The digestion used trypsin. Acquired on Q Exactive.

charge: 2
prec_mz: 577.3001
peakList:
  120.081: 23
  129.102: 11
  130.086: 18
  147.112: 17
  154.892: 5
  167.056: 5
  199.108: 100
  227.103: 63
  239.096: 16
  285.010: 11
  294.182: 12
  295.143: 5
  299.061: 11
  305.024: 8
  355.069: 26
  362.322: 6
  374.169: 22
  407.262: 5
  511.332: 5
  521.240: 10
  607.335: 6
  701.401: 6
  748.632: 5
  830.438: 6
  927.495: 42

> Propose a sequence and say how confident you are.
PEPEFFLFK (99%)

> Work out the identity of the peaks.
imm. F at 120.08, y1-H2O at 129.10, y1-NH3 at 130.09, y1 at 147.11, a2 at 199.11, b2 at 227.10, y2 at 294.18, int. FF at 295.14, int. PEF at 374.17, y3 at 407.26, int. PEFF at 521.24, y5 at 701.40, y6 at 830.44, y7 at 927.50